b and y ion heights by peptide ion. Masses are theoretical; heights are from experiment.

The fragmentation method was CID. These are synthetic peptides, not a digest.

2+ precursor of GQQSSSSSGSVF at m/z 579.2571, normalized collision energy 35
mass:166.09 | rel_int:150 | ann:y1
mass:186.09 | rel_int:80 | ann:b2
mass:265.15 | rel_int:150 | ann:y2
mass:314.15 | rel_int:150 | ann:b3
mass:352.19 | rel_int:60 | ann:y3
mass:401.18 | rel_int:260 | ann:b4
mass:409.21 | rel_int:200 | ann:y4
mass:488.21 | rel_int:549 | ann:b5
mass:496.24 | rel_int:999 | ann:y5
mass:583.27 | rel_int:20 | ann:y6
mass:662.27 | rel_int:320 | ann:b7
mass:670.30 | rel_int:649 | ann:y7
mass:749.31 | rel_int:250 | ann:b8
mass:757.34 | rel_int:340 | ann:y8
mass:806.33 | rel_int:70 | ann:b9
mass:844.37 | rel_int:340 | ann:y9
mass:893.36 | rel_int:170 | ann:b10
mass:972.43 | rel_int:40 | ann:y10
mass:992.43 | rel_int:729 | ann:b11

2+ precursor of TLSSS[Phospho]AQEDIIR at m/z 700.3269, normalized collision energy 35
mass:215.14 | rel_int:190 | ann:b2
mass:288.20 | rel_int:330 | ann:y2
mass:302.17 | rel_int:230 | ann:b3
mass:387.21 | rel_int:90 | ann:y6^2+
mass:389.20 | rel_int:30 | ann:b4
mass:401.29 | rel_int:280 | ann:y3
mass:422.73 | rel_int:200 | ann:y7^2+
mass:506.23 | rel_int:50 | ann:y8^2+
mass:516.31 | rel_int:410 | ann:y4
mass:549.74 | rel_int:180 | ann:y9^2+
mass:556.20 | rel_int:180 | ann:b5
mass:593.26 | rel_int:999 | ann:y10^2+
mass:627.24 | rel_int:230 | ann:b6
mass:645.36 | rel_int:609 | ann:y5
mass:649.80 | rel_int:170 | ann:y11^2+
mass:755.30 | rel_int:120 | ann:b7
mass:773.42 | rel_int:480 | ann:y6
mass:844.45 | rel_int:350 | ann:y7
mass:884.34 | rel_int:140 | ann:b8
mass:999.37 | rel_int:150 | ann:b9
mass:1011.45 | rel_int:280 | ann:y8
mass:1098.48 | rel_int:230 | ann:y9
mass:1112.45 | rel_int:70 | ann:b10
mass:1185.51 | rel_int:559 | ann:y10
mass:1225.53 | rel_int:170 | ann:b11

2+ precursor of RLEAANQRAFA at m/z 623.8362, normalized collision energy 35
mass:237.12 | rel_int:85 | ann:y2
mass:270.19 | rel_int:106 | ann:b2
mass:271.16 | rel_int:21 | ann:b5^2+
mass:392.21 | rel_int:21 | ann:b7^2+
mass:399.24 | rel_int:425 | ann:b3
mass:464.26 | rel_int:64 | ann:y4
mass:470.27 | rel_int:999 | ann:b4
mass:489.24 | rel_int:85 | ann:y9^2+
mass:505.78 | rel_int:170 | ann:b9^2+
mass:541.31 | rel_int:255 | ann:b5
mass:579.31 | rel_int:829 | ann:b10^2+
mass:592.32 | rel_int:128 | ann:y5
mass:655.35 | rel_int:213 | ann:b6
mass:706.36 | rel_int:64 | ann:y6
mass:777.40 | rel_int:128 | ann:y7
mass:783.41 | rel_int:191 | ann:b7
mass:848.44 | rel_int:723 | ann:y8
mass:977.48 | rel_int:298 | ann:y9
mass:1090.56 | rel_int:298 | ann:y10

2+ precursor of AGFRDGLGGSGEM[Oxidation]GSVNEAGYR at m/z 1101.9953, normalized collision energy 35
mass:466.24 | rel_int:200 | ann:y4
mass:547.26 | rel_int:999 | ann:b5
mass:1037.97 | rel_int:400 | ann:y20^2+
mass:1656.73 | rel_int:799 | ann:y17
mass:1737.75 | rel_int:200 | ann:b18

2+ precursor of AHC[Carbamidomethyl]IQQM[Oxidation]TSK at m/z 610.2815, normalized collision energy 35
mass:209.10 | rel_int:390 | ann:b2
mass:234.14 | rel_int:20 | ann:y2
mass:335.19 | rel_int:70 | ann:y3
mass:369.13 | rel_int:230 | ann:b3
mass:369.67 | rel_int:50 | ann:b6^2+
mass:482.23 | rel_int:160 | ann:y4
mass:506.23 | rel_int:30 | ann:y8^2+
mass:537.23 | rel_int:10 | ann:b9^2+
mass:574.76 | rel_int:390 | ann:y9^2+
mass:610.28 | rel_int:20 | ann:b5
mass:738.35 | rel_int:340 | ann:y6
mass:851.43 | rel_int:360 | ann:y7
mass:885.37 | rel_int:60 | ann:b7
mass:986.42 | rel_int:40 | ann:b8
mass:1011.46 | rel_int:999 | ann:y8
mass:1073.45 | rel_int:30 | ann:b9

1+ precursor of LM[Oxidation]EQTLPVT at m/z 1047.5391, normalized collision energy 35
mass:390.17 | rel_int:20 | ann:b3
mass:429.27 | rel_int:20 | ann:y4
mass:518.23 | rel_int:50 | ann:b4
mass:619.28 | rel_int:70 | ann:b5
mass:732.36 | rel_int:999 | ann:b6
mass:829.41 | rel_int:20 | ann:b7
mass:928.48 | rel_int:440 | ann:b8

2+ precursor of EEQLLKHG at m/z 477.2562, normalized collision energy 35
mass:213.10 | rel_int:999 | ann:y2
mass:259.09 | rel_int:166 | ann:b2
mass:341.19 | rel_int:666 | ann:y3
mass:348.21 | rel_int:500 | ann:y6^2+
mass:387.15 | rel_int:166 | ann:b3
mass:412.73 | rel_int:333 | ann:y7^2+
mass:439.74 | rel_int:500 | ann:b7^2+
mass:454.28 | rel_int:833 | ann:y4
mass:567.36 | rel_int:500 | ann:y5
mass:613.32 | rel_int:500 | ann:b5
mass:695.42 | rel_int:333 | ann:y6

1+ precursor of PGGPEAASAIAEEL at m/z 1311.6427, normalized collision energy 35
mass:438.20 | rel_int:140 | ann:b5
mass:509.24 | rel_int:190 | ann:b6
mass:580.27 | rel_int:310 | ann:b7
mass:667.30 | rel_int:100 | ann:b8
mass:738.34 | rel_int:270 | ann:b9
mass:803.41 | rel_int:20 | ann:y8
mass:851.43 | rel_int:739 | ann:b10
mass:874.45 | rel_int:20 | ann:y9
mass:922.46 | rel_int:350 | ann:b11
mass:1051.51 | rel_int:639 | ann:b12
mass:1100.55 | rel_int:70 | ann:y11
mass:1157.57 | rel_int:110 | ann:y12
mass:1180.55 | rel_int:999 | ann:b13
mass:1214.59 | rel_int:10 | ann:y13